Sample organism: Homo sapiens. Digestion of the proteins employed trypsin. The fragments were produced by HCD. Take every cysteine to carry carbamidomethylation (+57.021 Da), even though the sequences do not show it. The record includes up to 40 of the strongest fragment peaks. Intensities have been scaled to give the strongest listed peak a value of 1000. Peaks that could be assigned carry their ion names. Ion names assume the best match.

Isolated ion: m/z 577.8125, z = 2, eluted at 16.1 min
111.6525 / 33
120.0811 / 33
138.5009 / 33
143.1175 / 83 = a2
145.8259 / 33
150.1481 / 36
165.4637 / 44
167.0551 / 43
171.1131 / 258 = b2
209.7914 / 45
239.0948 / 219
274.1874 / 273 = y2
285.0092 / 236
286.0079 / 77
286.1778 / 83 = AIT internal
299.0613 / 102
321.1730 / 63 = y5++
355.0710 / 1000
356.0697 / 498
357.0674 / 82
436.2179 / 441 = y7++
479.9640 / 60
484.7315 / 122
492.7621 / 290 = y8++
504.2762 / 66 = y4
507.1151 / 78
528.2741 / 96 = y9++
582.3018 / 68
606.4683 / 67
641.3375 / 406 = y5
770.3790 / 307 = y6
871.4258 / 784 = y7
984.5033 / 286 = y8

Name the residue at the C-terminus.
R, that is, arginine.

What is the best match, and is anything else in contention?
{"VAITEHTEVR": "confident, 99%"}

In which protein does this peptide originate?
Abnormal spindle-like microcephaly-associated protein (ASPM, Q8IZT6), residues 588 to 597.